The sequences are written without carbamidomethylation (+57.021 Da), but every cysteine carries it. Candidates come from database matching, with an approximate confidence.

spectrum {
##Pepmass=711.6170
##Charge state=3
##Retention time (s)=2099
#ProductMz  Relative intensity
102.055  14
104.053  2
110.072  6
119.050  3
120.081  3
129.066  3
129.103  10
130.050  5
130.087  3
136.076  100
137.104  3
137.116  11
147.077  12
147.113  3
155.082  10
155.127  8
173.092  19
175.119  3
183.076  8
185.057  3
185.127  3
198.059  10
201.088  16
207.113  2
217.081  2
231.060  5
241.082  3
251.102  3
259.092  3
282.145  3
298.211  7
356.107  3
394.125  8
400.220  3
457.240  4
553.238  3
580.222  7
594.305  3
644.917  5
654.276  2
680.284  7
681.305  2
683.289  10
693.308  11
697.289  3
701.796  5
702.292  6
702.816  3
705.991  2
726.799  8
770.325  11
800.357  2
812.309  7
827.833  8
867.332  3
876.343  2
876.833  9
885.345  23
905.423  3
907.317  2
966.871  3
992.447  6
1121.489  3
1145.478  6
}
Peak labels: 102.055 a1; 110.072 imm(H); 129.066 y1-H2O; 130.050 y1-NH3; 136.076 imm(Y); 147.077 y1; 155.082 int GP; 173.092 a2; 183.076 b2-H2O; 201.088 b2; 217.081 int ES; 231.060 int N[+0.9840]D; 241.082 int EE-H2O; 259.092 int EE; 394.125 int YN[+0.9840]D; 400.220 y4; 457.240 y5; 594.305 y6; 644.917 y18³⁺; 683.289 y13²⁺; 726.799 y14²⁺; 770.325 y15²⁺; 827.833 y16²⁺; 876.343 y17-H2O²⁺; 876.833 y17-NH3²⁺; 885.345 y17²⁺; 905.423 y9; 907.317 b17-NH3²⁺; 966.871 y18²⁺; 992.447 y10; 1121.489 y11
Ranking:
1. EAYN[+0.9840]DSSDEESSSHHGPGVQ, 0.99
Modifications: deamidation on N4; Theoretical neutral mass: 2131.8203 Da; Mass error: +4.2 ppm; Matched intensity: 68%; Protein: DnaJ homolog subfamily A member 2 (DNAJA2, O60884); Position in protein: 389-408; Protein's organism: Homo sapiens; Residues the ladder does not order: E1-A2, D8-E9, S12-H14, P17-V19

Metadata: Taxonomy: Homo sapiens. Sample details: material: formalin-fixed paraffin-embedded tumor tissue; clinical group: diffuse large B-cell lymphoma; mixed: patient tumor and super-SILAC cell line standard; extract: tryptic peptides, strong anion exchange fractionation. The fragmentation method was HCD.